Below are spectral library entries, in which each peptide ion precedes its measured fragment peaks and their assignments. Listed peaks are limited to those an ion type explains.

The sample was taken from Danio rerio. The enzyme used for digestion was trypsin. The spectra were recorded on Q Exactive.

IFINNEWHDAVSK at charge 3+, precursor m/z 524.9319
> 110.072|11 imm. H
> 120.081|100 imm. F
> 129.102|57 y1-H2O
> 130.086|8 y1-NH3
> 143.118|41 internal-AV-CO
> 147.113|13 y1
> 159.091|9 imm. W
> 171.113|4 internal-AV
> 200.139|9 internal-IN-CO
> 216.135|5 y2-H2O
> 228.134|9 internal-IN
> 229.093|5 internal-NN
> 233.165|68 a2
> 234.145|22 y2
> 261.160|21 b2
> 286.140|5 internal-DAV
> 358.136|5 internal-NNE
> 404.250|5 y4
> 423.198|4 internal-HDAV
> 519.277|7 y5
> 656.335|13 y6
> 842.415|10 y7
> 971.466|4 y8
> 1085.510|4 y9
> 1199.538|5 y10
> 1200.542|5 y10 13C
Reliability: 0.99

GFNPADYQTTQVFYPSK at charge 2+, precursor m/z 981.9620
> 136.075|42 imm. Y
> 147.112|37 y1
> 177.102|31 a2
> 205.097|22 b2
> 234.145|10 y2
> 283.141|7 internal-NPA
> 284.124|33 internal-PAD
> 313.185|8 y3-H2O
> 319.138|9 b3
> 331.197|100 y3
> 398.167|7 internal-NPAD
> 470.198|7 b5-NH3
> 494.260|29 y4
> 641.323|16 y5
> 740.390|7 y6
> 1070.552|15 y9
> 1361.657|8 y11
Reliability: 0.99

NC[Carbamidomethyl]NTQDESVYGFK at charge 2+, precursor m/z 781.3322
> 120.081|33 imm. F
> 129.102|47 y1-H2O
> 130.086|23 y1-NH3
> 133.043|18 imm. C(cam)
> 136.075|40 imm. Y
> 147.113|39 y1
> 198.088|6 internal-NT-H2O
> 216.098|16 internal-NT
> 247.085|21 a2
> 258.054|29 b2-NH3
> 275.080|96 b2
> 294.180|32 y2
> 351.202|72 y3
> 376.128|11 internal-C[Carbamidomethyl]NT
> 389.124|6 b3
> 490.166|10 b4
> 514.265|100 y4
> 613.332|14 y5
> 700.364|34 y6
> 811.400|9 y7-H2O
> 829.406|29 y7
> 944.432|46 y8
> 1055.456|21 y9-NH3
> 1072.489|25 y9
> 1173.537|25 y10
> 1270.561|16 y11-NH3
> 1287.586|30 y11
Reliability: 0.99